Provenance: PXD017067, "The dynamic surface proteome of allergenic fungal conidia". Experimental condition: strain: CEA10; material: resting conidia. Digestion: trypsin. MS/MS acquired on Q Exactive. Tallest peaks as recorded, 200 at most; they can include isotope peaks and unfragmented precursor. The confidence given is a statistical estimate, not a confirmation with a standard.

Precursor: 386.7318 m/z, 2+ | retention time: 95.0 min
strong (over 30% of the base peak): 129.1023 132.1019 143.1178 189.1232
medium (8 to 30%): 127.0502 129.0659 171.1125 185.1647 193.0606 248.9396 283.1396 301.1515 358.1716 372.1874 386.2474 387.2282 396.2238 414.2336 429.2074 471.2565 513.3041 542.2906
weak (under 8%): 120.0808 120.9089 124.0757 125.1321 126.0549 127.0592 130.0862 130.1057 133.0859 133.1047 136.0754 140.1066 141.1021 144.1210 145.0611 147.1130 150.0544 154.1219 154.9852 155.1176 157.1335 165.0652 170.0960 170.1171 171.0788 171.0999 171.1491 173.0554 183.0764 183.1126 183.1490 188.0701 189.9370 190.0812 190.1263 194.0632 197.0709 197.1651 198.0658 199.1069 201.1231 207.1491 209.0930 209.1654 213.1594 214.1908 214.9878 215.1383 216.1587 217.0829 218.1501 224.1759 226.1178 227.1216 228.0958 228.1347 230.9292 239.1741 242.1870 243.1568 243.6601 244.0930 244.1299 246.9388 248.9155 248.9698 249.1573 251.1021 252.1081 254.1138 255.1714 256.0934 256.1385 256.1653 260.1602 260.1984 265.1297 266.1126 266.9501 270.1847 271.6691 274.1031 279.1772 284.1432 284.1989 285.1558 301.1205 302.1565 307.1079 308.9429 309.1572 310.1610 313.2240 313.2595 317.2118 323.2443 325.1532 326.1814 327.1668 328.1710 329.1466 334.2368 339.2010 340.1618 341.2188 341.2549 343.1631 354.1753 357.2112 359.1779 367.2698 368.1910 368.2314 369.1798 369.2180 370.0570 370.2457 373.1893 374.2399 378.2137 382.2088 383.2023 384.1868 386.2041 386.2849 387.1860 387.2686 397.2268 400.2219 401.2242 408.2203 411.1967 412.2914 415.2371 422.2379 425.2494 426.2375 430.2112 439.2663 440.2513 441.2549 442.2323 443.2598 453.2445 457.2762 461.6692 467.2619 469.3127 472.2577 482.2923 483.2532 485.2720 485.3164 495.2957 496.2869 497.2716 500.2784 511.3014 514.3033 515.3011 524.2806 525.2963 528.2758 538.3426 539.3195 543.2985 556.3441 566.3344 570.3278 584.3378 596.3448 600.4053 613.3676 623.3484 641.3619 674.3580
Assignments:
132.1019	y1+ +L
189.1232	y2+ +G
242.1870	b2+ +KL
341.2549	b3+ +V
469.3127	b4+ +Q
584.3378	b5+ +D
641.3619	b6+ +G
171.1125	y2-H2O+
224.1759	b2-H2O+
323.2443	b3-H2O+
566.3344	b5-H2O+
623.3484	b6-H2O+
214.1908	a2+
313.2595	a3+
556.3441	a5+
613.3676	a6+
341.2188	int. LVQ
343.1631	int. VQD
133.1047	y1+ 13C
190.1263	y2+ 13C
Call: KLVQDGL (0.90)
Elemental formula: C34H61N9O11 | Calculated mass: 771.4491 Da | Precursor error: -0.0 ppm | Explained intensity: 24% | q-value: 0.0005 | Neutral mass: 771.449 Da | Cleavage: one end was not made by the enzyme | Order not fixed by the main ion series: K1-L2